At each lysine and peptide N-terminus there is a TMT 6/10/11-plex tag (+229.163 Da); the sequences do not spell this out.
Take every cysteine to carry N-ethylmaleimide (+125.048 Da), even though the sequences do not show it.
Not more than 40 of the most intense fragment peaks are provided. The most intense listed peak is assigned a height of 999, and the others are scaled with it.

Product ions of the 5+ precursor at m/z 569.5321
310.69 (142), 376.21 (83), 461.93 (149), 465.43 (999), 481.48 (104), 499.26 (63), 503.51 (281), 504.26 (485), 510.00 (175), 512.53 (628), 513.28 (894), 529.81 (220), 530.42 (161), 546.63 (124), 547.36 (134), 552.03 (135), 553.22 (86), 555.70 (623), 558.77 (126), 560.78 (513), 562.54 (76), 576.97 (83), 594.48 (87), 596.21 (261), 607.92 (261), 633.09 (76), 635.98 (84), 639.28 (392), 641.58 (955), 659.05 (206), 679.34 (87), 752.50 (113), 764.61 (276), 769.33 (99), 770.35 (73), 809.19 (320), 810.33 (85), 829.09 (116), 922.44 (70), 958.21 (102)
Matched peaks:
y1 +K: 376.21
y4^2 +PVK: 465.43
y5^2 +E: 529.81
y6^2 +E: 594.48
y7^2 +E: 659.05
y9^3 +FK: 607.92
y10^3 +T: 641.58
y11^3 +I: 679.34
b4: 809.19
b5 +I: 922.44
b8^2 +TFK: 764.61
b9^2 +E: 829.09
b11^2 +EE: 958.21
b7-H2O^2: 576.97
b4 iso1: 810.33
Peptide: GFCFITFKEEEPVKK
Confidence: almost certain
Formula: C123[13C]16H215N23[15N]4O33S | Precursor error: +4.4 ppm | Bonds covered: 8 of 14 | Observed mass: 2842.624 Da | Residues the ladder does not order: G1-F4, F7-K8, P12-K14

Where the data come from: Sample source (organism): Mus musculus. Digest: trypsin. Fragmentation by CID; spectra measured on LTQ Orbitrap Velos. Fragment m/z values are accurate only to about 0.5.